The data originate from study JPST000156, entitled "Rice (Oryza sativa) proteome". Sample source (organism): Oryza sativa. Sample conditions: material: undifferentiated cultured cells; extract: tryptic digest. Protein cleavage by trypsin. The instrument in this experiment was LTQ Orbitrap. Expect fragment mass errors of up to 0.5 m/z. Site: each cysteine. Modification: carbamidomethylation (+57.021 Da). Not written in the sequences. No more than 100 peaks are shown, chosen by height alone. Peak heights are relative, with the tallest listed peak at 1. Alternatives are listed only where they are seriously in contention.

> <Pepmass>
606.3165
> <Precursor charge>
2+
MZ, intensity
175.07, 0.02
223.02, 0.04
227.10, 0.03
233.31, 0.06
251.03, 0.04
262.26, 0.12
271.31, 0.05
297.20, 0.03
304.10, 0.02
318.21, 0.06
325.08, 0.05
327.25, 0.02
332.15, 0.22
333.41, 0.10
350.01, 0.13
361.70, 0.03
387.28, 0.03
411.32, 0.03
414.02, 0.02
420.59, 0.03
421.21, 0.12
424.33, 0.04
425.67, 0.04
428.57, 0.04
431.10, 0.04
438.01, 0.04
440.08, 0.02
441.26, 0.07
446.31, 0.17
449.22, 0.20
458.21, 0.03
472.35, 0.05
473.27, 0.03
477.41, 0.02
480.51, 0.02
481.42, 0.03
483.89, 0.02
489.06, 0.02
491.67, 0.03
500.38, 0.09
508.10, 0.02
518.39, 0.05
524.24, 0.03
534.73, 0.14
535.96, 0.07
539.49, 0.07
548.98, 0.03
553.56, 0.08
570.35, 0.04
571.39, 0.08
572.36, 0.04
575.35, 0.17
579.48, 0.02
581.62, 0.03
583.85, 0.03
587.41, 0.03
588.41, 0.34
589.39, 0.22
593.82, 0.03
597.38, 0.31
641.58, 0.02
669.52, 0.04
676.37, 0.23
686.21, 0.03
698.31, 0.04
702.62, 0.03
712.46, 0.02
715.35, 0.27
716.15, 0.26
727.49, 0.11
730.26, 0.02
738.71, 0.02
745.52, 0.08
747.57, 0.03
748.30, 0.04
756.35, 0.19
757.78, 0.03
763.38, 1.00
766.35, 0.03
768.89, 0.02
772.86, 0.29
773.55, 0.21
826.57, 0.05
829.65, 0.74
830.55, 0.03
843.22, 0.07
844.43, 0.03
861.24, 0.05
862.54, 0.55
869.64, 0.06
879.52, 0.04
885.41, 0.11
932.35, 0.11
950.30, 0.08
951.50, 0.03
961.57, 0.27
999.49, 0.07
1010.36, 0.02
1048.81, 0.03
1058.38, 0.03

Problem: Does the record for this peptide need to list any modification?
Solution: Modifications to report: none.

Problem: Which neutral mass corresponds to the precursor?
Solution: Neutral mass = 2 × (m/z − 1.00728) = 1210.618 Da.

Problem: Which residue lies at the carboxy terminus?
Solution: Arginine, written R.

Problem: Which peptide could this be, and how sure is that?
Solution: YSVVSTEIASR, probability 99%

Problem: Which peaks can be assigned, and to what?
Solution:
y1	175.07
b2	251.03
y2	262.26
b3-H2O	332.15
y3	333.41
a4	421.21
y4	446.31
b4	449.22
b5-H2O	518.39
y5	575.35
precursor-H2O++	597.38
y6	676.37
b7-H2O	748.30
y7	763.38
b7	766.35
y8	862.54
b8	879.52
y9	961.57

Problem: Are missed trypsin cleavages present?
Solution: None.